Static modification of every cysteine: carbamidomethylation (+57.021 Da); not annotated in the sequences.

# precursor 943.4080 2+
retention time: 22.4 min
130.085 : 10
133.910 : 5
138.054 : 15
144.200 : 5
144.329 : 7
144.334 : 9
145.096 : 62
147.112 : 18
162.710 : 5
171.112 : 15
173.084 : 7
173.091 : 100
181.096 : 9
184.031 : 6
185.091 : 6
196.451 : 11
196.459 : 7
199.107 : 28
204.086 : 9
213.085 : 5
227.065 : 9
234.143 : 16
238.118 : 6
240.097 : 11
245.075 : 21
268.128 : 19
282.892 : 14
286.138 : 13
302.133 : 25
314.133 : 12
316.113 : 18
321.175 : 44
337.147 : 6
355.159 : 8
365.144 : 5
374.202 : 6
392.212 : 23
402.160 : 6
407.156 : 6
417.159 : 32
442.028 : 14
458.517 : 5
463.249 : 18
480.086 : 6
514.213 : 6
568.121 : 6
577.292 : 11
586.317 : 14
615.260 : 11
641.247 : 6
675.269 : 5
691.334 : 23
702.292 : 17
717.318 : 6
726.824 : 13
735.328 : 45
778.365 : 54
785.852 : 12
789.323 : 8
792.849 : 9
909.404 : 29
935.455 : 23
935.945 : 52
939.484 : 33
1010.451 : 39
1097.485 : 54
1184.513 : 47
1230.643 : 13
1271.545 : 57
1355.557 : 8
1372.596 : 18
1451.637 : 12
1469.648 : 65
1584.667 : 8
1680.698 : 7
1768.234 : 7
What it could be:
- TAEDPTSSSTMSNNAASSK 0.99
Theoretical neutral mass: 1884.8007 Da | Mass error: +0.4 ppm | Explained intensity: 73% | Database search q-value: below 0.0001 | Source protein: RNA-binding protein 47 (RBM47, A0A671X9A6) | Position in protein: 2-20 | Organism: Sparus aurata
Fragment assignments: 147.112 -> y1+, 234.143 -> y2+, 321.175 -> y3+, 392.212 -> y4+, 463.249 -> y5+, 577.292 -> y6+, 691.334 -> y7+, 778.365 -> y8+, 909.404 -> y9+, 1010.451 -> y10+, 1097.485 -> y11+, 1184.513 -> y12+, 1271.545 -> y13+, 1372.596 -> y14+, 1469.648 -> y15+, 735.328 -> y15++, 1584.667 -> y16+, 173.091 -> b2+, 302.133 -> b3+, 417.159 -> b4+, 514.213 -> b5+, 615.260 -> b6+, 702.292 -> b7+, 789.323 -> b8+, 130.085 -> y1-NH3+, 374.202 -> y4-H2O+, 1355.557 -> y14-NH3+, 1451.637 -> y15-H2O+, 145.096 -> a2+, 171.112 -> int(PT-CO), 181.096 -> int(PT-H2O), 185.091 -> int(DP-CO), 199.107 -> int(PT), 213.085 -> int(DP), 227.065 -> int(ED-H2O), 245.075 -> int(ED), 268.128 -> int(PTS-H2O), 286.138 -> int(PTS), 314.133 -> int(DPT), 316.113 -> int(AED), 407.156 -> int(SSTM)

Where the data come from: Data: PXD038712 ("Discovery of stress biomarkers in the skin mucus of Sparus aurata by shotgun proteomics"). Origin (species): Sparus aurata. Conditions of this sample: material: skin mucus; treatment: hypoxia. For digestion, trypsin was used. Mass spectrometer: Q Exactive.